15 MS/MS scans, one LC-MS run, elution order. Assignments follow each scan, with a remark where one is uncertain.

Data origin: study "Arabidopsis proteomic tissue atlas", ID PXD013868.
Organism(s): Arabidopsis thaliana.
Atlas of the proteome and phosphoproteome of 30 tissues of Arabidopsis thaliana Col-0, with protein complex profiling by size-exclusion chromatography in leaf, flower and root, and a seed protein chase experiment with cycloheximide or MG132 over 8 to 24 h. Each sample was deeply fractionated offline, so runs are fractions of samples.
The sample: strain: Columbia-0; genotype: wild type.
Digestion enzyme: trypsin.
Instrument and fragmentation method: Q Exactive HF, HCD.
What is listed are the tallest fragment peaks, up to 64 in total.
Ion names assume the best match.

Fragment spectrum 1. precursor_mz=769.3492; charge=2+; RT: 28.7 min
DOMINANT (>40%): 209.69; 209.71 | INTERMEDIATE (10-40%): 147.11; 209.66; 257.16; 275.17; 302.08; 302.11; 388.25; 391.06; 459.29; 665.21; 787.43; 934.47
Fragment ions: 147.11 y1; 275.17 y2; 388.25 y3; 459.29 y4; 787.43 y7; 934.47 y8; 257.16 y2-H2O
Plausible peptides:
* ETDEQM(ox)QEAAIQK at M+1, 0.99
Mods: oxidation on M6
Intensity explained: 38%

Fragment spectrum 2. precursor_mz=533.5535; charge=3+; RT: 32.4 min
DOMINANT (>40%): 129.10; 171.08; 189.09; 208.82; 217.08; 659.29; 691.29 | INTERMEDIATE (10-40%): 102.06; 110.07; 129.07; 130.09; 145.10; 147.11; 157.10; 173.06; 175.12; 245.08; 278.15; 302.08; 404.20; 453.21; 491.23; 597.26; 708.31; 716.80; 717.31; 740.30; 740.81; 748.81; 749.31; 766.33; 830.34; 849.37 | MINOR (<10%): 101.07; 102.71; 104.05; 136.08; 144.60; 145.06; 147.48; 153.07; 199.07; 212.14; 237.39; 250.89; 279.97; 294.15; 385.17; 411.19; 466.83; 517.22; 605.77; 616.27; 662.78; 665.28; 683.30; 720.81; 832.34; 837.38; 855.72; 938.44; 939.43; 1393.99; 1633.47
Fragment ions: 147.11 y1; 278.15 y2; 665.28 y5; 849.37 y7; 662.78 y11 2+; 691.29 y12 2+; 748.81 y13 2+; 217.08 b2; 129.10 y1-H2O; 130.09 y1-NH3; 832.34 y7-NH3; 659.29 y12-CH4SO 2+; 740.30 y13-NH3 2+; 199.07 b2-H2O; 189.09 a2; 102.06 imm. E; 104.05 imm. M; 749.31 y13 2+ iso1
Plausible peptides:
* TDGGM(ox)RDPSEEEMK at M+1, 0.98
Mods: oxidation on M5
Intensity explained: 44%

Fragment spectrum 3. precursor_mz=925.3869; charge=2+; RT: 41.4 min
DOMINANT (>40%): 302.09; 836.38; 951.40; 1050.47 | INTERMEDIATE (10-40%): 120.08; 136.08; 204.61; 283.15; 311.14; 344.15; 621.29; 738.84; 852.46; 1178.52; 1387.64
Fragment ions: 621.29 y5; 836.38 y8; 951.40 y9; 1050.47 y10; 1178.52 y11; 311.14 b2; 283.15 a2; 120.08 imm. F; 136.08 imm. Y
Plausible peptides:
* FYSNC(cam)QVN(deam)GSAEETSR, 0.90
Mods: carbamidomethylation on C5 and deamidation on N8
Intensity explained: 64%

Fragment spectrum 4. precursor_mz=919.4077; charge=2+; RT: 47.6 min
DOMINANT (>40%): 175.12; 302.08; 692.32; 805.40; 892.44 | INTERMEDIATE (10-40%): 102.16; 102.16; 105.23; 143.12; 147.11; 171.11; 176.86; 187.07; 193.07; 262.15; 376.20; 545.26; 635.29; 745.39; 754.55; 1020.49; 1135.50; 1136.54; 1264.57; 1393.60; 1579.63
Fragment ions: 175.12 y1; 262.15 y2; 376.20 y3; 635.29 y5; 692.32 y6; 805.40 y7; 892.44 y8; 1020.49 y9; 1135.50 y10; 1264.57 y11; 1393.60 y12; 171.11 b2; 143.12 a2; 187.07 int GE
Plausible peptides:
* GISGEEEDQSLGC(cam)VNSR at M+1, 0.99
Mods: carbamidomethylation on C13
Intensity explained: 63%

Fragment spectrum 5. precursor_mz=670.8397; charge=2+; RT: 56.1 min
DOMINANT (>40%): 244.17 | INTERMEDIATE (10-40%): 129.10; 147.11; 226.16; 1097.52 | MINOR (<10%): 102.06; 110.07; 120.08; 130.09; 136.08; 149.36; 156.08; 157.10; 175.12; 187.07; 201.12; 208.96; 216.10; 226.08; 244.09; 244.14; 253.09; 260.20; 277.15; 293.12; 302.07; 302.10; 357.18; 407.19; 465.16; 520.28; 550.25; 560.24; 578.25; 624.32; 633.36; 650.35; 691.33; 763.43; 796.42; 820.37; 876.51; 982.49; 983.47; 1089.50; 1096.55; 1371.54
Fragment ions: 147.11 y1; 244.17 y2; 650.35 y5; 763.43 y6; 876.51 y7; 465.16 b4; 578.25 b5; 691.33 b6; 982.49 b8; 1097.52 b9; 129.10 y1-H2O; 130.09 y1-NH3; 226.16 y2-H2O; 560.24 b5-H2O; 550.25 a5; 187.07 int GE; 277.15 int YL; 293.12 int EY; 407.19 int YKD; 520.28 int LYKD; 102.06 imm. E; 136.08 imm. Y
Plausible peptides:
* DGEYLLYKDPK, 0.99
Mods: none
Intensity explained: 78%

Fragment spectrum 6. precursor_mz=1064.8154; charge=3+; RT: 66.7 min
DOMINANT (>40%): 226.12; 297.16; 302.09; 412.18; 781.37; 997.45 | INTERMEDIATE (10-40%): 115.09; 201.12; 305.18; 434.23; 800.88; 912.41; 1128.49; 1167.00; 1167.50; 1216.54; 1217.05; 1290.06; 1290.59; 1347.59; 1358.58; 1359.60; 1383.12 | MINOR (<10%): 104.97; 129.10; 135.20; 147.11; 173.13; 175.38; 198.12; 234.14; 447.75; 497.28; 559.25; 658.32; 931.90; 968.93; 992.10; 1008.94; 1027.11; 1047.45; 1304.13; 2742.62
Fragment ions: 147.11 y1; 234.14 y2; 305.18 y3; 434.23 y4; 781.37 y7; 912.41 y8; 1128.49 y10; 1358.58 y12; 1008.94 y18 2+; 1167.00 y21 2+; 1216.54 y22 2+; 1290.06 y23 2+; 1347.59 y24 2+; 1383.12 y25 2+; 997.45 y27 3+; 201.12 b2; 497.28 b5; 129.10 y1-H2O; 173.13 a2; 297.16 int PQA; 412.18 int PQAD; 559.25 int PQADF; 658.32 int PQADFV; 1167.50 y21 2+ iso1; 1217.05 y22 2+ iso1
Plausible peptides:
* ISPQADFVNSDSTVENKTETDMPSYEASK at M+2, 0.95
Mods: none
Intensity explained: 63%

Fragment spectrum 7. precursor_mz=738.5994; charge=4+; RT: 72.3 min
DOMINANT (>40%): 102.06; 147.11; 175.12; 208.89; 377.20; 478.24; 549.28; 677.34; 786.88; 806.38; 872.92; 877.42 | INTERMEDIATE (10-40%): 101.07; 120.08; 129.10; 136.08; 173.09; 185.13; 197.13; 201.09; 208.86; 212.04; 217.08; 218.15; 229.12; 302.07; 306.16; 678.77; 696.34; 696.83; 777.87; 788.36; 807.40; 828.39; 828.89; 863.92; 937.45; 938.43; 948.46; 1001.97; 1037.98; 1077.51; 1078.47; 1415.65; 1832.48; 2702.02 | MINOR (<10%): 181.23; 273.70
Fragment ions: 175.12 y1; 306.16 y2; 377.20 y3; 478.24 y4; 549.28 y5; 677.34 y6; 806.38 y7; 877.42 y8; 948.46 y9; 1077.51 y10; 129.10 b2 2+; 786.88 b15 2+; 872.92 b17 2+; 937.45 b18 2+; 1001.97 b19 2+; 788.36 y7-H2O; 777.87 b15-H2O 2+; 828.39 b16-H2O 2+; 828.89 b16-NH3 2+; 863.92 b17-H2O 2+; 173.09 int TA; 201.09 int AE; 217.08 int SE; 229.12 int EV; 101.07 imm. Q; 102.06 imm. E
Plausible peptides:
* KKQGGDGNEEVSETITAEEAAEQATAMR at M+1, 0.90
Mods: none
Intensity explained: 66%

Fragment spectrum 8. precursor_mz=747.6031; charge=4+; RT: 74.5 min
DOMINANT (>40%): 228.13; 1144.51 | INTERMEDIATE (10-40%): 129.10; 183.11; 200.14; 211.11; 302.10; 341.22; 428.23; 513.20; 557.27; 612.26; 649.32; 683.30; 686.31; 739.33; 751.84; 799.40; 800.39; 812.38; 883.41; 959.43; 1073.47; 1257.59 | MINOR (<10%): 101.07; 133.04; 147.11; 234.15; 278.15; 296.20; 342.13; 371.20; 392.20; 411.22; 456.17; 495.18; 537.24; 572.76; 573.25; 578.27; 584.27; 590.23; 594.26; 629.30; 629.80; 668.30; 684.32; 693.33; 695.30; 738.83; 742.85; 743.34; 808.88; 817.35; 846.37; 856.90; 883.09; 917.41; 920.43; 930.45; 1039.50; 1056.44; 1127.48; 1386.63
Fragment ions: 147.11 y1; 234.15 y2; 371.20 y3; 428.23 y4; 557.27 y5; 686.31 y6; 799.40 y7; 959.43 y8; 1073.47 y9; 537.24 y9 2+; 1144.51 y10; 572.76 y10 2+; 1257.59 y11; 629.30 y11 2+; 693.33 y12 2+; 742.85 y13 2+; 920.43 y24 3+; 228.13 b2; 341.22 b3; 800.39 b7; 751.84 b13 2+; 129.10 y1-H2O; 668.30 y6-H2O; 1056.44 y9-NH3; 1127.48 y10-NH3; 684.32 y12-H2O 2+; 211.11 b2-NH3; 411.22 b4-NH3; 743.34 b13-NH3 2+; 856.90 b15-NH3 2+; 200.14 a2; 101.07 imm. Q; 133.04 imm. C(cam); 573.25 y10 2+ iso1
Plausible peptides:
* LNLSENELKDEGC(cam)VQIANC(cam)IEEGHSK at M+1, 0.98
Mods: carbamidomethylation on C13 and carbamidomethylation on C19
Intensity explained: 65%

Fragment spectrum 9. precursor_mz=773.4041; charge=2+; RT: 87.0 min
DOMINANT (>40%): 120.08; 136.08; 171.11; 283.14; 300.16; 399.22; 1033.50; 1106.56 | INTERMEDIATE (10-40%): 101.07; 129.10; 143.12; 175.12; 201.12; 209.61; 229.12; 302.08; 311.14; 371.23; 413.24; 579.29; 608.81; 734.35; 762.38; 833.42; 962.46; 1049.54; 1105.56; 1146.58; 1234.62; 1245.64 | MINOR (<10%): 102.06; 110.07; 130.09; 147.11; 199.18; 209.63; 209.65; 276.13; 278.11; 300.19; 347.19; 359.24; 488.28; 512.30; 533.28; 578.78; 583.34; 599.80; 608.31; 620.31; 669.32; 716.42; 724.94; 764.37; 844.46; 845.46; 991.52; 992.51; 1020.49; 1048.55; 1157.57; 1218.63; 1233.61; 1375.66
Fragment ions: 147.11 y1; 347.19 y3; 533.28 y4; 620.31 y5; 734.35 y6; 833.42 y7; 962.46 y8; 1033.50 y9; 1146.58 y10; 1245.64 y11; 171.11 b2; 300.16 b3; 399.22 b4; 512.30 b5; 583.34 b6; 129.10 y1-H2O; 130.09 y1-NH3; 143.12 a2; 371.23 a4; 413.24 int EVIA; 102.06 imm. E
Plausible peptides:
* AVEVIAEVNSWAEK at M+1, 0.99
Mods: none
Intensity explained: 45%

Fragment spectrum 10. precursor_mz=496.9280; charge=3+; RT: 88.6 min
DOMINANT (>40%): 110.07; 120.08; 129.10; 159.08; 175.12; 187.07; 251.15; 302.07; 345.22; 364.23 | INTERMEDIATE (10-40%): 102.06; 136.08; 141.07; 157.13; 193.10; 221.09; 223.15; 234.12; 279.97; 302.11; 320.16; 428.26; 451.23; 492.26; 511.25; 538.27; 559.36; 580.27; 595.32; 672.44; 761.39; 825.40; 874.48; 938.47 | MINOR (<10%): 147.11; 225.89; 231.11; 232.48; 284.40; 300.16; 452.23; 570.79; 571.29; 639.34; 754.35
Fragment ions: 175.12 y1; 345.22 y3; 492.26 y4; 639.34 y5; 320.16 y5 2+; 825.40 y7; 938.47 y8; 538.27 y9 2+; 187.07 b2; 300.16 b3; 428.26 y4-CH4SO; 761.39 y7-CH4SO; 874.48 y8-CH4SO; 159.08 a2; 223.15 int LH-CO; 251.15 int LH; 364.23 int ILH; 102.06 imm. E; 110.07 imm. H; 120.08 imm. F
Plausible peptides:
* DAILHLGEFM(ox)GLR at M+1, 0.99
Mods: oxidation on M10
Intensity explained: 65%

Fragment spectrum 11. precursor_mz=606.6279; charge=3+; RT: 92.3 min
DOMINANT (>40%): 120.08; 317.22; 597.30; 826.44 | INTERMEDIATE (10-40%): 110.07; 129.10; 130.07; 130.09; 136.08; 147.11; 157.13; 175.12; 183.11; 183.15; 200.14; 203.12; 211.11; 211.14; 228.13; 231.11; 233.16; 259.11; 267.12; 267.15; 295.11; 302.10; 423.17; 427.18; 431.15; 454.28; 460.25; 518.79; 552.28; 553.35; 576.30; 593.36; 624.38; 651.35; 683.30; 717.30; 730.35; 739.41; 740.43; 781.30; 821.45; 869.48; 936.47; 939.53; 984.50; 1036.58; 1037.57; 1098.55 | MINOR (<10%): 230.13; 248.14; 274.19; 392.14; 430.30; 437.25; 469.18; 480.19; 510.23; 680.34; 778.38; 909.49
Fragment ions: 147.11 y1; 317.22 y3; 454.28 y4; 553.35 y5; 624.38 y6; 739.41 y7; 826.44 y8; 939.53 y9; 1036.58 y10; 518.79 y10 2+; 576.30 y11 2+; 295.11 b2; 423.17 b3; 480.19 b4; 781.30 b6; 129.10 y1-H2O; 130.09 y1-NH3; 437.25 y4-NH3; 231.11 b2-CH4SO; 717.30 b6-CH4SO; 267.12 a2; 183.15 int PL-CO; 211.14 int PL; 110.07 imm. H; 120.08 imm. F
Plausible peptides:
* M(ox)FQGWDPLSDAVHGLK at M+1, 0.99
Mods: oxidation on M1
Intensity explained: 51%

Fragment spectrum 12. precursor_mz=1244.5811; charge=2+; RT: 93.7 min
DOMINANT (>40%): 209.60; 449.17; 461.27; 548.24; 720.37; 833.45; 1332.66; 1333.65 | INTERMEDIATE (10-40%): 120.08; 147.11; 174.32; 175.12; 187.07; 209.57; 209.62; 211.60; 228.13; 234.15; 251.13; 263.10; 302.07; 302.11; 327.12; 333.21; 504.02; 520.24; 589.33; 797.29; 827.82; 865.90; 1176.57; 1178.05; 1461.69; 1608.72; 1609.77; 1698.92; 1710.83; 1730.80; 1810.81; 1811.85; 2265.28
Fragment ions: 147.11 y1; 234.15 y2; 333.21 y3; 461.27 y4; 589.33 y5; 720.37 y6; 833.45 y7; 1332.66 y12; 1461.69 y13; 187.07 b2; 449.17 b4; 548.24 b5; 520.24 a5; 228.13 int VQ; 263.10 int FD; 120.08 imm. F; 1333.65 y12 iso1
Plausible peptides:
* GEFDVQTTFEGDNNVLMQQVSK at M+2, 0.80
* GEFDVQTTFEGDN(deam)NVLMQQVSK at M+1, 0.10
* GEFDVQTTFEGDNN(deam)VLMQQVSK at M+1, 0.10
Either deamidation, or the instrument picked a heavier isotope.

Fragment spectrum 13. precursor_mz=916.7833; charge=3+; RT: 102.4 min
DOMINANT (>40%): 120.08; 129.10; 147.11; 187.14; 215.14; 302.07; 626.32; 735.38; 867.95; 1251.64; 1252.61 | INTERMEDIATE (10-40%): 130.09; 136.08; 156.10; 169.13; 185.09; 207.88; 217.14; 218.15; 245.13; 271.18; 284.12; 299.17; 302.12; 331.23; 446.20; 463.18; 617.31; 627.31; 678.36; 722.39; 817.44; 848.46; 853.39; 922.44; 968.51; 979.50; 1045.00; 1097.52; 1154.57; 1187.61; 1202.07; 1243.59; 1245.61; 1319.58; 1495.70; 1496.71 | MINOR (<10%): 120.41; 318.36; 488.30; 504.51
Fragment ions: 147.11 y1; 218.15 y2; 331.23 y3; 968.51 y8; 1154.57 y10; 1251.64 y11; 626.32 y11 2+; 245.13 b2; 853.39 b8; 1097.52 b10; 1495.70 b14; 129.10 y1-H2O; 130.09 y1-NH3; 617.31 y11-H2O 2+; 217.14 a2; 284.12 int PGE; 120.08 imm. F; 1496.71 b14 iso1
Plausible peptides:
* LMEGEHVGPFNLGNPGEFTM(ox)LELAK at M+2, 0.90
Mods: oxidation on M20
Intensity explained: 40%

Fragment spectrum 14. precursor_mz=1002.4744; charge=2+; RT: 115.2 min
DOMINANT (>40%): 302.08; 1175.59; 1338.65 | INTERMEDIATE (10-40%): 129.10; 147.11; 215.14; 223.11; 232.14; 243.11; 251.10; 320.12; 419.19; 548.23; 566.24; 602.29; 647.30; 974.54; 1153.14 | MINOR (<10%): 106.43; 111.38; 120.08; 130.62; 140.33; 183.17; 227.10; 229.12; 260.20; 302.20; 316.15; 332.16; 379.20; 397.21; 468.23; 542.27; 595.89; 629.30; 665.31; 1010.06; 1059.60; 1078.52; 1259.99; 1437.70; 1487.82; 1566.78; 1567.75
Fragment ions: 232.14 y2; 1175.59 y10; 1338.65 y11; 1566.78 y13; 251.10 b2; 566.24 b5; 665.31 b6; 320.12 b3-H2O; 419.19 b4-H2O; 548.23 b5-H2O; 647.30 b6-H2O; 223.11 a2; 215.14 int LT; 229.12 int VE; 316.15 int SVE
Plausible peptides:
* SYSVEVYPLC(cam)LMLTDGR at M+1, 0.90
Mods: carbamidomethylation on C10
Intensity explained: 54%

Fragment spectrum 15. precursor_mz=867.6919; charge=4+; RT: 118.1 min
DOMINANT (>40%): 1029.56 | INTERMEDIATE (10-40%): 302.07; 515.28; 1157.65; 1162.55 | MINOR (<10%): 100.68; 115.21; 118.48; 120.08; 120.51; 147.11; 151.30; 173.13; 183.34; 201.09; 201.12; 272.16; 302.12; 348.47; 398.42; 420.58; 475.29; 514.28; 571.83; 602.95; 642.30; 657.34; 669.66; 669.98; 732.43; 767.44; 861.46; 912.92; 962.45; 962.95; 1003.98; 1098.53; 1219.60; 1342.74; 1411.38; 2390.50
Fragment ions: 147.11 y1; 475.29 y5; 732.43 y8; 861.46 y9; 1029.56 y11; 515.28 y11 2+; 571.83 y12 2+; 1342.74 y14; 1219.60 b22 2+; 201.12 y4-NH3 2+; 201.09 int AE; 120.08 imm. F
Plausible peptides:
* AMGTKDVRVDEEFFSLVTVAEIPAEGLSGLGTK at M+1, 0.60
* anything else, 0.40